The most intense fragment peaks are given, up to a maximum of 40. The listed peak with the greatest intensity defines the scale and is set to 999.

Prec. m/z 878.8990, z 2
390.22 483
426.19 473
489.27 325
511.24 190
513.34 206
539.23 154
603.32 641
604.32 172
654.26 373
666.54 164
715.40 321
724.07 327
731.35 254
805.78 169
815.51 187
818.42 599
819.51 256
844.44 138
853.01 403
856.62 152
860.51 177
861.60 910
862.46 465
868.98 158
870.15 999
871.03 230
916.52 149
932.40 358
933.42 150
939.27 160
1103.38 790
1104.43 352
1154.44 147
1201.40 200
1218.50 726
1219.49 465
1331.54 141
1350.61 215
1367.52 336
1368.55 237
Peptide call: FYDIDGNNSQNVQSR
Estimated probability: 99%
PTMs: none | Calculated monoisotopic mass: 1755.7812 Da | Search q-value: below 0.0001 | Neutral mass: 1755.783 Da
Fragment assignments:
390.22 483 "y3"
426.19 473 "b3"
489.27 325 "y4"
511.24 190 "a4"
513.34 206 "?"
539.23 154 "b4"
603.32 641 "y5"
604.32 172 "y5 iso1"
654.26 373 "b5"
666.54 164 "y12^2"
715.40 321 "?"
724.07 327 "y13^2"
731.35 254 "y6"
805.78 169 "?"
815.51 187 "?"
818.42 599 "y7"
819.51 256 "y7 iso1"
844.44 138 "?"
853.01 403 "?"
856.62 152 "?"
860.51 177 "?"
861.60 910 "?"
862.46 465 "?"
868.98 158 "?"
870.15 999 "precursor-18^2"
871.03 230 "?"
916.52 149 "?"
932.40 358 "y8"
933.42 150 "y8 iso1"
939.27 160 "b8"
1103.38 790 "y10"
1104.43 352 "y10 iso1"
1154.44 147 "b10"
1201.40 200 "?"
1218.50 726 "y11"
1219.49 465 "y11 iso1"
1331.54 141 "y12"
1350.61 215 "b12-17"
1367.52 336 "b12"
1368.55 237 "b12 iso1"

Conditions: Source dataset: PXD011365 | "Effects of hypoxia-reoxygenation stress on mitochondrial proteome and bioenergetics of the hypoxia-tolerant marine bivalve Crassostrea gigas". Source organism: Magallana gigas. The sample: material: gill mitochondria; extract: phosphoprotein-enriched mitochondrial proteins. Cleavage enzyme: trypsin. Expect fragment mass errors of up to 0.5 m/z.